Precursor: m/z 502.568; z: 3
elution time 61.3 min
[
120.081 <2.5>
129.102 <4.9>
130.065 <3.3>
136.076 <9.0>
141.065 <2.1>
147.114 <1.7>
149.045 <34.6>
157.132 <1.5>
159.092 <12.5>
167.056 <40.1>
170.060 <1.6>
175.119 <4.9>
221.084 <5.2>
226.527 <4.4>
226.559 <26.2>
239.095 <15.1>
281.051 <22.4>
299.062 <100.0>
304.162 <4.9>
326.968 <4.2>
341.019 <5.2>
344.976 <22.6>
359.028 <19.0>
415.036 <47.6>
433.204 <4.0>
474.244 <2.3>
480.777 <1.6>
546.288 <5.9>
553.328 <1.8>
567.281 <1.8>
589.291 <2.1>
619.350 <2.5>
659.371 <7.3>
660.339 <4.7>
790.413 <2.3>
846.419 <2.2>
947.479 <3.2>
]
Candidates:
1) ADWWTSVAHYNR (0.90)
PTMs: none; Chemical formula: C69H92N20O19; Calculated mass: 1504.6848 Da; Share of listed intensity explained: 10%; Bond coverage: 6 of 11; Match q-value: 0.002; Order not shown by the fragments: A1-W3, S6-V7, H9-N11
Assignments:
[
120.081 <2.5> "?"
129.102 <4.9> "?"
130.065 <3.3> "?"
136.076 <9.0> "imm(Y)"
141.065 <2.1> "?"
147.114 <1.7> "?"
149.045 <34.6> "?"
157.132 <1.5> "?"
159.092 <12.5> "imm(W)"
167.056 <40.1> "?"
170.060 <1.6> "?"
175.119 <4.9> "y1"
221.084 <5.2> "?"
226.527 <4.4> "?"
226.559 <26.2> "?"
239.095 <15.1> "?"
281.051 <22.4> "?"
299.062 <100.0> "?"
304.162 <4.9> "?"
326.968 <4.2> "?"
341.019 <5.2> "?"
344.976 <22.6> "?"
359.028 <19.0> "?"
415.036 <47.6> "?"
433.204 <4.0> "?"
474.244 <2.3> "y8^2+"
480.777 <1.6> "?"
546.288 <5.9> "?"
553.328 <1.8> "?"
567.281 <1.8> "y9^2+"
589.291 <2.1> "y4"
619.350 <2.5> "?"
659.371 <7.3> "?"
660.339 <4.7> "y5"
790.413 <2.3> "?"
846.419 <2.2> "y7"
947.479 <3.2> "y8"
]

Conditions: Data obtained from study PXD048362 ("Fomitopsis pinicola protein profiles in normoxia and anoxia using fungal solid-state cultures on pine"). The sample was obtained from Fomitopsis pinicola. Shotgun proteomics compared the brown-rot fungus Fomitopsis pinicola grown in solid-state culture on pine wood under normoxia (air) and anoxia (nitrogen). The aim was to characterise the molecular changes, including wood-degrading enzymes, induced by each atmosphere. Enzyme used for proteolysis: trypsin. The instrument was Orbitrap Exploris 480.